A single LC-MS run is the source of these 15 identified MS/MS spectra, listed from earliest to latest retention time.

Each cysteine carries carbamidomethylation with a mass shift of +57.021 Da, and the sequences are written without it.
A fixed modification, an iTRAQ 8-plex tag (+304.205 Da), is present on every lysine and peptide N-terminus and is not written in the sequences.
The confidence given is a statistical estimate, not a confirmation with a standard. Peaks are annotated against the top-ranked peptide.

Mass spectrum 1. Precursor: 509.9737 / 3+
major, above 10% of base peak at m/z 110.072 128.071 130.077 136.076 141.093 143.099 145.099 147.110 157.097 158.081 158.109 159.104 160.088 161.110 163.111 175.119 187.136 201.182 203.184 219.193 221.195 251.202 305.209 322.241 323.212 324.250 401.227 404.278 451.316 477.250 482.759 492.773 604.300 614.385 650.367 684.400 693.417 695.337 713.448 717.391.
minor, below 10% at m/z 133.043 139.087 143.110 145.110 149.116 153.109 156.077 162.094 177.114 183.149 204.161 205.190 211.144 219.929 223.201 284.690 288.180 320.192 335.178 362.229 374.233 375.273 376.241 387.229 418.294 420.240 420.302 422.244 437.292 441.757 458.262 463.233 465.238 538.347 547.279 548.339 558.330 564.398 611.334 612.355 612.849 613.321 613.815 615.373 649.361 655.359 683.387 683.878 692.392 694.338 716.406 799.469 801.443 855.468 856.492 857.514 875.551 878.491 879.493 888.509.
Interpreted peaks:
* 136.076 = imm. Y
* 288.180 = b2++
* 305.209 = tag ion
* 401.227 = b4++
* 420.240 = y4-NH3++
* 451.316 = y1+
* 482.759 = b5++
* 558.330 = b2-NH3+
* 564.398 = y2+
* 801.443 = b4+
* 856.492 = y4+
Match: RNPEYIK, probability 90%
Intensity explained: 12%
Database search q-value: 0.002
Precursor neutral mass: 1526.899 Da

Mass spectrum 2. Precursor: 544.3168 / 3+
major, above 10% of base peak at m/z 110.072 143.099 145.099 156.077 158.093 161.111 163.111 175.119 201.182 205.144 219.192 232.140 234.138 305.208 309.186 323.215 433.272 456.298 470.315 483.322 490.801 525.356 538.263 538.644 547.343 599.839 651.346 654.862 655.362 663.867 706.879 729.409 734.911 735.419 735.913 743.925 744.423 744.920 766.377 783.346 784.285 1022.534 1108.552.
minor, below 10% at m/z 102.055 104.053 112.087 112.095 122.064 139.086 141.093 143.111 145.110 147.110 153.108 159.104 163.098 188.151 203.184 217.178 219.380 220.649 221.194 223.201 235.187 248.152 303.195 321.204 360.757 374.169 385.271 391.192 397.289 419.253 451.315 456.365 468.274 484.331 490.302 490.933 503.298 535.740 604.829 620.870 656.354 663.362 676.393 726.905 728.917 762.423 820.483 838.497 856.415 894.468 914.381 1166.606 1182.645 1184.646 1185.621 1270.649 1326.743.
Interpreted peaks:
* 102.055 = imm. E
* 112.087 = imm. R-NH3
* 158.093 = y1-NH3+
* 175.119 = y1+
* 374.169 = y3-NH3+
* 391.192 = y3+
* 433.272 = b1+
* 490.801 = b3++
* 538.263 = y4+
* 538.644 = prec-NH3+++
* 547.343 = b4++
* 599.839 = y7++
* 651.346 = y5+
* 728.917 = b7++
* 766.377 = y6+
Match: QKDIFSER, probability 99%
Intensity explained: 24%
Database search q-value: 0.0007
Precursor neutral mass: 1629.929 Da

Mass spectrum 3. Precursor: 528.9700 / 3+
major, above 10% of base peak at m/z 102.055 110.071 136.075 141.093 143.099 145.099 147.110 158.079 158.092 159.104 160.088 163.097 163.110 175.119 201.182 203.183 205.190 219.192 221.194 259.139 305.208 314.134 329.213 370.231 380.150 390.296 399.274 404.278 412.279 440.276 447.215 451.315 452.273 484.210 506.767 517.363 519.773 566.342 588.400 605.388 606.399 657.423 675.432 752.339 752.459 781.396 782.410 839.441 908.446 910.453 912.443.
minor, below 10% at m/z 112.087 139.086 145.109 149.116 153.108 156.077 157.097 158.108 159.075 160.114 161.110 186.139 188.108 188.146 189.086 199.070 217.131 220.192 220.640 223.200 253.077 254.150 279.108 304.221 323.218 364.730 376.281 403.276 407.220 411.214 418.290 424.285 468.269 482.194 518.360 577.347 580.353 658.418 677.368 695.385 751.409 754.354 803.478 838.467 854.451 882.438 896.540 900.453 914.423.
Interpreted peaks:
* 102.055 = imm. E
* 376.281 = a1+
* 404.278 = b1+
* 411.214 = y5-H2O++
* 451.315 = y1+
* 517.363 = b2+
* 566.342 = y2+
* 588.400 = b3+
* 657.423 = b4-H2O+
* 675.432 = b4+
* 677.368 = y3-H2O+
* 695.385 = y3+
* 782.410 = y4+
* 803.478 = b6+
* 839.441 = y5+
Match: VIASAGSEDK, probability 99%
Intensity explained: 18%
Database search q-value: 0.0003
Precursor neutral mass: 1583.888 Da

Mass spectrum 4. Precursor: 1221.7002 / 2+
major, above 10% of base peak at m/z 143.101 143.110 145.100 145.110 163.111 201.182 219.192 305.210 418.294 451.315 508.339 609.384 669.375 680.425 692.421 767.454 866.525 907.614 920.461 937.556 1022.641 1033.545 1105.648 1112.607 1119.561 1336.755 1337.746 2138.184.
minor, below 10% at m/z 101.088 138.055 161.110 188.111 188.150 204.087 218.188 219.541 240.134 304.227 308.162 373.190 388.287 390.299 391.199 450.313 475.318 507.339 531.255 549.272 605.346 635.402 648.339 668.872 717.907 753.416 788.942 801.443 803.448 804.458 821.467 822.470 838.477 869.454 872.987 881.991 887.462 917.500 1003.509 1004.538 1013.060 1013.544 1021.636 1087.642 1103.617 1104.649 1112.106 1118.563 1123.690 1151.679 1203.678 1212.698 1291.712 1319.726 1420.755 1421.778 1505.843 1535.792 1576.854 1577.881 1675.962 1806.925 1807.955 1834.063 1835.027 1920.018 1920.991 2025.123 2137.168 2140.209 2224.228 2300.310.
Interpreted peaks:
* 240.134 = internal PAA
* 305.210 = tag ion
* 390.299 = a1+
* 418.294 = b1+
* 451.315 = y1+
* 475.318 = b2+
* 508.339 = y2+
* 609.384 = y3+
* 680.425 = y4+
* 717.907 = b8++
* 753.416 = b9++
* 767.454 = y5+
* 788.942 = b10++
* 838.477 = b11++
* 866.525 = y6+
* 872.987 = b12-H2O++
* 881.991 = b12++
* 907.614 = b3+
* 917.500 = b13++
* 937.556 = y7+
* 1004.538 = y15-NH3++
* 1013.060 = y15++
* 1022.641 = b4+
* 1087.642 = y9-H2O+
* 1105.648 = y9+
* 1123.690 = a5+
* 1151.679 = b5+
* 1212.698 = prec-H2O++
* 1291.712 = y11+
* 1319.726 = b7-H2O+
* 1337.746 = b7+
* 1420.755 = y12+
* 1505.843 = b9+
* 1535.792 = y13+
* 1576.854 = b10+
* 1675.962 = b11+
* 2025.123 = y15+
Match: IGKDEADPAAVSATGK, probability 99%
Intensity explained: 50%
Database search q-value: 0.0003
Precursor neutral mass: 2441.386 Da

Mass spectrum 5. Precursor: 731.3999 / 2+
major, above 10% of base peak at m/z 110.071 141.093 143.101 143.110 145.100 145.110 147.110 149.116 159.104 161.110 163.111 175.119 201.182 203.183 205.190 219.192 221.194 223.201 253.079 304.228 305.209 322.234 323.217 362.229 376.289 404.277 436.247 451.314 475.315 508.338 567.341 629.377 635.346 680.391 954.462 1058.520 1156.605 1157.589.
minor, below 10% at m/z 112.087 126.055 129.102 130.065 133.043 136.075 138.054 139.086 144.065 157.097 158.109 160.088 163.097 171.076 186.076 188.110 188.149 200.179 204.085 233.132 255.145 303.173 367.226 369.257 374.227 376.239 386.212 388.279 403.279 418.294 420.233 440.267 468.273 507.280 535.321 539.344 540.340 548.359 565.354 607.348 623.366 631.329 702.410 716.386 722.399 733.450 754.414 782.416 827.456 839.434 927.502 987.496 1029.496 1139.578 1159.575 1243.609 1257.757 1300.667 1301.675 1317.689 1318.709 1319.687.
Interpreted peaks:
* 305.209 = tag ion
* 436.247 = b1+
* 451.314 = y1+
* 507.280 = b2+
* 565.354 = y2+
* 607.348 = a3+
* 635.346 = b3+
* 680.391 = y3+
* 722.399 = prec-H2O++
* 754.414 = a4+
* 782.416 = b4+
* 827.456 = y4+
Match: MAQFDNK, probability 90%
Intensity explained: 11%
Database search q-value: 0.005
Precursor neutral mass: 1460.785 Da

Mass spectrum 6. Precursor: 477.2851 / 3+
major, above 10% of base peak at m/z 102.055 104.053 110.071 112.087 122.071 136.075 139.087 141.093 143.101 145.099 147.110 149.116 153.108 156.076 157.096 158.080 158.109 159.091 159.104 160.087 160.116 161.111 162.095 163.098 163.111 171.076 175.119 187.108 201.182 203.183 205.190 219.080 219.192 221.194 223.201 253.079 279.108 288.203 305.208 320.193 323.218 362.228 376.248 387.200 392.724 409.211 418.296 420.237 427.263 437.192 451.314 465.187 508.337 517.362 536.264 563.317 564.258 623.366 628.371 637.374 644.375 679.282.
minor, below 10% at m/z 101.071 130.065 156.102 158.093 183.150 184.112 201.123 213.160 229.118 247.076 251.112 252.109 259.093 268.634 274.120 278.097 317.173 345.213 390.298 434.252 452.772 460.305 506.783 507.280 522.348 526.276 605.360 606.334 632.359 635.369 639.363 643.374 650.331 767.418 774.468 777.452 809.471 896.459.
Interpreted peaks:
* 101.071 = imm. Q
* 102.055 = imm. E
* 112.087 = imm. R-NH3
* 158.093 = y1-NH3+
* 175.119 = y1+
* 387.200 = y3+
* 390.298 = a1+
* 392.724 = y6++
* 418.296 = b1+
* 506.783 = y8++
* 507.280 = y8++ isotope
* 517.362 = b2+
* 526.276 = y4-NH3+
* 628.371 = b8++
* 639.363 = y5-NH3+
* 767.418 = y6-NH3+
* 774.468 = b4+
* 896.459 = y7-NH3+
Match: IVEQIRPDR, probability 90%
Intensity explained: 17%
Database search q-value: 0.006
Precursor neutral mass: 1428.833 Da

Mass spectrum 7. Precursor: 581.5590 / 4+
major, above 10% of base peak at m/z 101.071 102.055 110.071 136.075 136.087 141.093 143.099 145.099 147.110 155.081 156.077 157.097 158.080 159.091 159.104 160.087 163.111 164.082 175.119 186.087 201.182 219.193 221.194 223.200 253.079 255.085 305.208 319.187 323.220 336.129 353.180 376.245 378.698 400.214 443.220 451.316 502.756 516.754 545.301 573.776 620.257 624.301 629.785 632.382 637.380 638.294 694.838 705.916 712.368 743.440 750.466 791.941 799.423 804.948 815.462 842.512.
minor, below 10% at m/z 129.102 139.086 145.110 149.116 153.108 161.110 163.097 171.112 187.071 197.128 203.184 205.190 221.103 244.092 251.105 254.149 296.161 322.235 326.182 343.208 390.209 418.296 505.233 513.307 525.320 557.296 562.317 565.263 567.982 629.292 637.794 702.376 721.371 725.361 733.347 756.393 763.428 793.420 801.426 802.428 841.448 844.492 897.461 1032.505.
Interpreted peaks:
* 101.071 = imm. Q
* 102.055 = imm. E
* 110.071 = imm. H
* 376.245 = b1+
* 378.698 = b4++
* 443.220 = b5++
* 451.316 = y1+
* 513.307 = b2+
* 516.754 = b6++
* 565.263 = b7-NH3++
* 573.776 = b7++
* 629.292 = b8-H2O++
* 629.785 = b8-NH3++
* 637.380 = y3+
* 638.294 = b8++
* 694.838 = b9++
* 750.466 = y4+
* 756.393 = b4+
* 1032.505 = b6+
Match: AHQDEFNELGQLGEK, probability 99%
Intensity explained: 32%
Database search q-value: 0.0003
Precursor neutral mass: 2322.207 Da

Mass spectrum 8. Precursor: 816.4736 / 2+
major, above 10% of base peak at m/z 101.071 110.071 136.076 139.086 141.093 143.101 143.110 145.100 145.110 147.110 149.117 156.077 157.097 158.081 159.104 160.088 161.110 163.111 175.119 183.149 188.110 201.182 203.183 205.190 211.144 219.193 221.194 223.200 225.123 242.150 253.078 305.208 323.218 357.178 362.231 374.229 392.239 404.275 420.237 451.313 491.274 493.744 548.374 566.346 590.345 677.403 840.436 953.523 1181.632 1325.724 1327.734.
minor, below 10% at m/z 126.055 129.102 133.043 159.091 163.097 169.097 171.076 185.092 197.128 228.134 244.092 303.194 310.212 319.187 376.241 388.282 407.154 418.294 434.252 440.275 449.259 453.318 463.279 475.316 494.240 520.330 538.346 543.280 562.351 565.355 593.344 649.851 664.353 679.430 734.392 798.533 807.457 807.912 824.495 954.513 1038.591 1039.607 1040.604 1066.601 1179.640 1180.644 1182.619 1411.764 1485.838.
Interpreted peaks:
* 136.076 = imm. Y
* 305.208 = tag ion
* 392.239 = b1+
* 449.259 = b2+
* 451.313 = y1+
* 520.330 = a3+
* 566.346 = y2+
* 679.430 = y3+
* 807.457 = prec-H2O++
* 840.436 = b5+
* 953.523 = b6+
* 1066.601 = b7+
* 1181.632 = b8+
Match: SGVEYIIDK, probability 90%
Intensity explained: 15%
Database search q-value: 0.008
Precursor neutral mass: 1630.933 Da

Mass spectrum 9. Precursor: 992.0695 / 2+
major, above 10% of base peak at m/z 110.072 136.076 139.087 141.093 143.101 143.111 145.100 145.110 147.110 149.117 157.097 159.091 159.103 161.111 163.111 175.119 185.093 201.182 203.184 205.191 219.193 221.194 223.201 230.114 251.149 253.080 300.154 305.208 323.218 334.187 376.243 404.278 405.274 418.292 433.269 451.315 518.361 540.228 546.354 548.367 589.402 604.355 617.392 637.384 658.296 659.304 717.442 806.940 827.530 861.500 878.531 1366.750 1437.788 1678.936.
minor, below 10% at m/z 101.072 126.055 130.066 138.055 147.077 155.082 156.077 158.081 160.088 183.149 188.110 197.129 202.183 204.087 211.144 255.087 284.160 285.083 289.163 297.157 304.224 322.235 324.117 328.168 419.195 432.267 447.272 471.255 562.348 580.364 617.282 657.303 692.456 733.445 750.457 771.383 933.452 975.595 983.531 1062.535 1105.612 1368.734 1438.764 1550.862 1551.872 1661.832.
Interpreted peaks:
* 101.072 = imm. Q
* 136.076 = imm. Y
* 300.154 = internal LGE
* 405.274 = a1+
* 433.269 = b1+
* 451.315 = y1+
* 518.361 = a2+
* 546.354 = b2+
* 562.348 = y2-H2O+
* 580.364 = y2+
* 589.402 = a3+
* 617.392 = b3+
* 637.384 = y3+
* 733.445 = y4-NH3+
* 750.457 = y4+
* 827.530 = b5+
* 861.500 = y5-NH3+
* 878.531 = y5+
* 1105.612 = b7+
* 1366.750 = y9+
* 1437.788 = y10+
* 1550.862 = y11+
* 1551.872 = y11+ isotope
Match: QLAPIYDQLGEK, probability 99%
Intensity explained: 29%
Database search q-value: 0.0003
Precursor neutral mass: 1982.124 Da

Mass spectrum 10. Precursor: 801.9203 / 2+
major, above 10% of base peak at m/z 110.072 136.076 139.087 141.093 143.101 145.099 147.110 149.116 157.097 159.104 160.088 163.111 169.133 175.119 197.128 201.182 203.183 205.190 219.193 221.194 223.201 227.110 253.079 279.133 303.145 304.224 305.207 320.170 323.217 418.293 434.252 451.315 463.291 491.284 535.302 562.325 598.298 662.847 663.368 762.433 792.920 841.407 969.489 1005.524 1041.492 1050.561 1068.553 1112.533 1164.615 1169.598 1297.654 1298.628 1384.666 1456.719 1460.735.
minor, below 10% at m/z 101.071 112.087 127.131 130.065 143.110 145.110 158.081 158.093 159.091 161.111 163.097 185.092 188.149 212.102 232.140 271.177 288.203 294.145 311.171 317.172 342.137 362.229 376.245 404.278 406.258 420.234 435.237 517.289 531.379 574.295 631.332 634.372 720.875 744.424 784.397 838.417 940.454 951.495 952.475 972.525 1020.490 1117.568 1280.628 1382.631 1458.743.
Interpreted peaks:
* 101.071 = imm. Q
* 112.087 = imm. R-NH3
* 158.093 = y1-NH3+
* 175.119 = y1+
* 271.177 = y2-NH3+
* 288.203 = y2+
* 406.258 = a1+
* 434.252 = b1+
* 517.289 = b2-H2O+
* 535.302 = b2+
* 634.372 = b3+
* 744.424 = b4-H2O+
* 762.433 = b4+
* 792.920 = prec-H2O++
* 969.489 = y8+
* 1068.553 = y9+
* 1169.598 = y10+
* 1297.654 = b9-H2O+
* 1298.628 = b9-NH3+
Match: ETVQSMSTFLR, probability 99%
Intensity explained: 21%
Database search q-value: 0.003
Precursor neutral mass: 1601.826 Da

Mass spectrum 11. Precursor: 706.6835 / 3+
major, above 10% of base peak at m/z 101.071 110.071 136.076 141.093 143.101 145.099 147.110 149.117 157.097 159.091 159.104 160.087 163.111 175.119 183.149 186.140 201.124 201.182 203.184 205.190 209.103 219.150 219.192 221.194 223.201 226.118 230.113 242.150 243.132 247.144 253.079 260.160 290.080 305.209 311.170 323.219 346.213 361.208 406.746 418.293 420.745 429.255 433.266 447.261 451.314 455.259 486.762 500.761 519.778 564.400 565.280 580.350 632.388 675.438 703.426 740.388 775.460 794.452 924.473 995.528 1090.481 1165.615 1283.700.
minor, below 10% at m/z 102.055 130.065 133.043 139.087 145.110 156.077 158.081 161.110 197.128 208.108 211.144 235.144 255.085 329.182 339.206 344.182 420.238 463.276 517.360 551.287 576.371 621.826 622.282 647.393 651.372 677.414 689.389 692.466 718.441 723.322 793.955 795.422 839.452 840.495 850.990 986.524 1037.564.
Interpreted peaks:
* 102.055 = imm. E
* 159.091 = imm. W
* 175.119 = y1+
* 463.276 = b2+
* 576.371 = b3+
* 622.282 = y6+
* 647.393 = b4+
* 718.441 = b5+
* 723.322 = y7+
* 775.460 = b6+
* 1165.615 = b9+
Match: SAIAAGWGFTETGSTSDR, probability 90%
Intensity explained: 7%
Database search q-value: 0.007
Precursor neutral mass: 2117.029 Da

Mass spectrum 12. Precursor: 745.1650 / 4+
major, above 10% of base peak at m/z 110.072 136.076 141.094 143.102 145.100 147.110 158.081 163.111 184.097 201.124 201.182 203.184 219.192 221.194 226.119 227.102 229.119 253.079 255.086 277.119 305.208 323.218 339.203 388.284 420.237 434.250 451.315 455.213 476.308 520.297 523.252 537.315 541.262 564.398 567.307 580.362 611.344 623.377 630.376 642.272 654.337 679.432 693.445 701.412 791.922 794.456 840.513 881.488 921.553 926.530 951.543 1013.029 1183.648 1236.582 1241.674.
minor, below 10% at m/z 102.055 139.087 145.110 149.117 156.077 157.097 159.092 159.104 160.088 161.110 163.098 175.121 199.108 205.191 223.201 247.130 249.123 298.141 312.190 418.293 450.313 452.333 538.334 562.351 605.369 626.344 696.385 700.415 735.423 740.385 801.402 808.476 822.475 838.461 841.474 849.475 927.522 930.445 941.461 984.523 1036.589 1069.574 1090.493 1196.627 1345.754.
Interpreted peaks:
* 102.055 = imm. E
* 451.315 = y1+
* 564.398 = y2+
* 605.369 = b5++
* 693.445 = y3+
* 791.922 = b8++
* 840.513 = y4+
* 984.523 = b13++
* 1013.029 = b14++
* 1069.574 = b15++
Match: TEELKEEDVGTGAGLFEIK, probability 90%
Intensity explained: 14%
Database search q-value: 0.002
Precursor neutral mass: 2976.631 Da

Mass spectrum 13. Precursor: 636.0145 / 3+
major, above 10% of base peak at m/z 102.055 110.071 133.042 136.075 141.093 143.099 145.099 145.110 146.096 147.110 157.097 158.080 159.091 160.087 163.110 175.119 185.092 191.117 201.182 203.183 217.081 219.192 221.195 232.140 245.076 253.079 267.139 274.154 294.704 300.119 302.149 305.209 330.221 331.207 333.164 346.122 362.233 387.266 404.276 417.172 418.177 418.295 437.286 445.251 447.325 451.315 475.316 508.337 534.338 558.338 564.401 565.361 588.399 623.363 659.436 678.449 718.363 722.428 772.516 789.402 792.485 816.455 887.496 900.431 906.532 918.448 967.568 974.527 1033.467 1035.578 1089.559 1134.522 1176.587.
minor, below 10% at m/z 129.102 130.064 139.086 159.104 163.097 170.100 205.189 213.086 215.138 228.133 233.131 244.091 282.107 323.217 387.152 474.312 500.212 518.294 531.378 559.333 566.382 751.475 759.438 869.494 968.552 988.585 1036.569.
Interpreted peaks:
* 102.055 = imm. E
* 133.042 = imm. C(cam)
* 175.119 = y1+
* 232.140 = y2+
* 305.209 = tag ion
* 331.207 = y3+
* 346.122 = internal TDE
* 362.233 = b1+
* 445.251 = y4+
* 447.325 = a2+
* 475.316 = b2+
* 558.338 = y5+
* 588.399 = b3+
* 659.436 = b4+
* 718.363 = y6+
* 772.516 = b5+
* 789.402 = y7+
* 900.431 = y8-H2O+
* 918.448 = y8+
* 988.585 = b7+
* 1033.467 = y9+
* 1134.522 = y10+
Match: GIIAITDEACLNVGR, probability 99%
Intensity explained: 32%
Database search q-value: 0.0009
Precursor neutral mass: 1905.022 Da

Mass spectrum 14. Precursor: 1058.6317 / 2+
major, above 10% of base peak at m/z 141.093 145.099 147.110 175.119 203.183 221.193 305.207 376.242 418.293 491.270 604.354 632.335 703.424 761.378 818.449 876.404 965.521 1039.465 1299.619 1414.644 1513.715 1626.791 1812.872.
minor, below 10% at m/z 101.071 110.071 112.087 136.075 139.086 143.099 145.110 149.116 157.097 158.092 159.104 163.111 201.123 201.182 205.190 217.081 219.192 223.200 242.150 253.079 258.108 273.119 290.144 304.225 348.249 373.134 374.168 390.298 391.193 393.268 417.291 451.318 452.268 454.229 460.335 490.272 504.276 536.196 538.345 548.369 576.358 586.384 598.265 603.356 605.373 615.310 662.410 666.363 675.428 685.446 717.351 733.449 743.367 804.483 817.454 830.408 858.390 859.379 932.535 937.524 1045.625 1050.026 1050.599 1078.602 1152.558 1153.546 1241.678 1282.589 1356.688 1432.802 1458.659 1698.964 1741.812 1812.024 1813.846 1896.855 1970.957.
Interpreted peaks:
* 101.071 = imm. Q
* 390.298 = a1+
* 418.293 = b1+
* 451.318 = y1+
* 548.369 = y2+
* 586.384 = b3+
* 662.410 = y4+
* 685.446 = b4+
* 733.449 = y5+
* 804.483 = y6+
* 932.535 = y7+
* 1045.625 = y8+
* 1698.964 = y15+
Match: LPAVGESILQAAGGPK, probability 90%
Intensity explained: 11%
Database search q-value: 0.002
Precursor neutral mass: 2115.249 Da

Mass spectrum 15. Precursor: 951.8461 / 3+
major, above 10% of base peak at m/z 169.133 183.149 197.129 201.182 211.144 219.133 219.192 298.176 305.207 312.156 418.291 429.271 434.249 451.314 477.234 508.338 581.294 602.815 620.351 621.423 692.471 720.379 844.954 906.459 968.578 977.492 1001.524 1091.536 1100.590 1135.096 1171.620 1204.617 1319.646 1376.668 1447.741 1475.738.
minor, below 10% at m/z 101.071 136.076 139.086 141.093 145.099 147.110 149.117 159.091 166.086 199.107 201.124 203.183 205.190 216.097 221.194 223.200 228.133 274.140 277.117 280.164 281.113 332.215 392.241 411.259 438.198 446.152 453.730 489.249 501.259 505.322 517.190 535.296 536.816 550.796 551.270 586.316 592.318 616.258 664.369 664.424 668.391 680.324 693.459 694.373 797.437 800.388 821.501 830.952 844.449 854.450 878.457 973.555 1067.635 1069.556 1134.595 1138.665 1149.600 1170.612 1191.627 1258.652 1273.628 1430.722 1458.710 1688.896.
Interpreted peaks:
* 101.071 = imm. Q
* 136.076 = imm. Y
* 392.241 = b1+
* 411.259 = y5++
* 451.314 = y1+
* 508.338 = y2+
* 621.423 = y3+
* 668.391 = b3+
* 692.471 = y4+
* 797.437 = b4+
* 821.501 = y5+
* 854.450 = b5+
* 968.578 = y6+
* 1001.524 = b6+
* 1067.635 = y7+
* 1100.590 = b7+
* 1138.665 = y8+
* 1171.620 = b8+
* 1258.652 = b9+
Match: SYIEGFVASQDDVAVFEALGK, probability 99%
Intensity explained: 15%
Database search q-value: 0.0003
Precursor neutral mass: 2852.516 Da

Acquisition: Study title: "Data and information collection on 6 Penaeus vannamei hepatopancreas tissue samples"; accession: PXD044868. The analysed material came from Penaeus vannamei. Experimental condition: material: hepatopancreas; treatment: white spot syndrome virus infection; time: 12 h post infection. Cleavage enzyme: trypsin. MS used: Q Exactive HF.